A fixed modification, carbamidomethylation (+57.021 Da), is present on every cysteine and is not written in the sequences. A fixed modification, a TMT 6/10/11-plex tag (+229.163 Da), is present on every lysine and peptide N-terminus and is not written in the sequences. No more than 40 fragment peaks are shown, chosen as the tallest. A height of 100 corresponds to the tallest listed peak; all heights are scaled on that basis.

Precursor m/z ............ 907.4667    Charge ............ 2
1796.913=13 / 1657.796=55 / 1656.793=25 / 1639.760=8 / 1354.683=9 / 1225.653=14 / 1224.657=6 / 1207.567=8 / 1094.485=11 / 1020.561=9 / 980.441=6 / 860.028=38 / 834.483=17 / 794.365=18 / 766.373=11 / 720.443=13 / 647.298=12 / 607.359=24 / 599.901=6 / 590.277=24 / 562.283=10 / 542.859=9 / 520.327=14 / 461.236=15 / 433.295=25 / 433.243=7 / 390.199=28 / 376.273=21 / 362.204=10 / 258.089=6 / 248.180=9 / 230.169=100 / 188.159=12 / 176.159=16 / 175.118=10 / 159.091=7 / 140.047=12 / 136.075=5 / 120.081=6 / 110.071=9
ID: CAEGFWNLSSGK
Assignment confidence: confident
Mods: only the fixed ones | Formula: C75[13C]8H126N18[15N]2O23S | Monoisotopic mass: 1812.9234 Da | Error: -2.5 ppm | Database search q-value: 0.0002 | From protein: Laminin subunit beta-1 (NEMVEDRAFT_v1g187372, A7S9X8) | Taxon: Nematostella vectensis | Neutral mass: 1812.919 Da | Order not fixed by the main ion series: none
Ions assigned:
mz,ion
376.273,y1
433.295,y2
520.327,y3
607.359,y4
720.443,y5
834.483,y6
1020.561,y7
1224.657,y9
390.199,b1
461.236,b2
590.277,b3
647.298,b4
794.365,b5
980.441,b6
1094.485,b7
1207.567,b8
362.204,a1
433.243,a2
562.283,a3
766.373,a5
120.081,Imm-F
159.091,Imm-W
230.169,whole tag

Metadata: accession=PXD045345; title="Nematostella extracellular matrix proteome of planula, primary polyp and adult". Species sampled: Nematostella vectensis. Experimental condition: material: decellularized mesoglea (extracellular matrix). Protein digestion was performed with trypsin. Source instrument: Q Exactive.